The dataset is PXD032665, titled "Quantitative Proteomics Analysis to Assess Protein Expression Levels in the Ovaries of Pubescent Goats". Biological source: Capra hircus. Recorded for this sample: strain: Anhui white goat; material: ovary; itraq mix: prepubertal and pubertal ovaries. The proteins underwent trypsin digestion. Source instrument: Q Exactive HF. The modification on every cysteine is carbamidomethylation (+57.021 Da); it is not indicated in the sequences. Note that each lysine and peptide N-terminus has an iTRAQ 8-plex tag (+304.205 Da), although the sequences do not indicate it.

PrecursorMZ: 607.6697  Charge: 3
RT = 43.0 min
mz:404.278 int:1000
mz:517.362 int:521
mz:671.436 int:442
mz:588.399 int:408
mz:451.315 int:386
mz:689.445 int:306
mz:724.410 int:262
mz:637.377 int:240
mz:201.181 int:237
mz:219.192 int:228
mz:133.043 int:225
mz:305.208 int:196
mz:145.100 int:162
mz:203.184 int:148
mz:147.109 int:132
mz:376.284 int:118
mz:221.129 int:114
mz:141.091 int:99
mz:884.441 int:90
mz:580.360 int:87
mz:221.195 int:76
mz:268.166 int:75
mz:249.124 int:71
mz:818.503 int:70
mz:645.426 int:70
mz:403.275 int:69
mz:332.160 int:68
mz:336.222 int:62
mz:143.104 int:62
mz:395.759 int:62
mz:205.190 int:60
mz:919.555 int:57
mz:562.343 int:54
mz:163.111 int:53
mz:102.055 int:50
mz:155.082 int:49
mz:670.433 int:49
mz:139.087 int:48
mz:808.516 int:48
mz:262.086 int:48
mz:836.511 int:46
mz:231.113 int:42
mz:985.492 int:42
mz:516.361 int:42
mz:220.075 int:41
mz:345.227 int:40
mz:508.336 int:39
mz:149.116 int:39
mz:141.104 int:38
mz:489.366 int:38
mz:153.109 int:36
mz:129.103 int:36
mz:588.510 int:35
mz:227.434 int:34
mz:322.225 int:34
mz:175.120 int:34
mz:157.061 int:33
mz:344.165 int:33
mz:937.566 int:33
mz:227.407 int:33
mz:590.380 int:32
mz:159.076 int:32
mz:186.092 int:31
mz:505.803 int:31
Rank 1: VIATFTCSGEK
P(correct): 0.99
Close rivals: none in contention
Chemical formula: C66[13C]14H133N19[15N]2O24S; Monoisotopic mass: 1819.9963 Da; Precursor mass error: -5.0 ppm; Intensity explained: 64%; Bond coverage: 10 of 10; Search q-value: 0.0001; Protein: 4-trimethylaminobutyraldehyde dehydrogenase (ALDH9A1, A0A8C2QRR7); Position in protein: 65-75; Precursor neutral mass: 1819.987 Da; Order not fixed by the main ion series: none
Fragment assignments:
mz:404.278 int:1000 (b1)
mz:517.362 int:521 (b2)
mz:671.436 int:442 (b4-18)
mz:588.399 int:408 (b3)
mz:451.315 int:386 (y1)
mz:689.445 int:306 (b4)
mz:724.410 int:262 (y4)
mz:637.377 int:240 (y3)
mz:201.181 int:237 (unknown)
mz:219.192 int:228 (unknown)
mz:133.043 int:225 (immonium C(cam))
mz:305.208 int:196 (cleaved tag)
mz:145.100 int:162 (unknown)
mz:203.184 int:148 (unknown)
mz:147.109 int:132 (unknown)
mz:376.284 int:118 (a1)
mz:221.129 int:114 (unknown)
mz:141.091 int:99 (unknown)
mz:884.441 int:90 (y5)
mz:580.360 int:87 (y2)
mz:221.195 int:76 (unknown)
mz:268.166 int:75 (unknown)
mz:249.124 int:71 (unknown)
mz:818.503 int:70 (b5-18)
mz:645.426 int:70 (unknown)
mz:403.275 int:69 (unknown)
mz:332.160 int:68 (unknown)
mz:336.222 int:62 (unknown)
mz:143.104 int:62 (unknown)
mz:395.759 int:62 (unknown)
mz:205.190 int:60 (unknown)
mz:919.555 int:57 (b6-18)
mz:562.343 int:54 (y2-18)
mz:163.111 int:53 (unknown)
mz:102.055 int:50 (immonium E)
mz:155.082 int:49 (unknown)
mz:670.433 int:49 (unknown)
mz:139.087 int:48 (unknown)
mz:808.516 int:48 (a5)
mz:262.086 int:48 (internal-TC)
mz:836.511 int:46 (b5)
mz:231.113 int:42 (unknown)
mz:985.492 int:42 (y6)
mz:516.361 int:42 (unknown)
mz:220.075 int:41 (unknown)
mz:345.227 int:40 (unknown)
mz:508.336 int:39 (unknown)
mz:149.116 int:39 (unknown)
mz:141.104 int:38 (unknown)
mz:489.366 int:38 (a2)
mz:153.109 int:36 (unknown)
mz:129.103 int:36 (unknown)
mz:588.510 int:35 (unknown)
mz:227.434 int:34 (unknown)
mz:322.225 int:34 (unknown)
mz:175.120 int:34 (unknown)
mz:157.061 int:33 (unknown)
mz:344.165 int:33 (unknown)
mz:937.566 int:33 (b6)
mz:227.407 int:33 (unknown)
mz:590.380 int:32 (unknown)
mz:159.076 int:32 (unknown)
mz:186.092 int:31 (unknown)
mz:505.803 int:31 (unknown)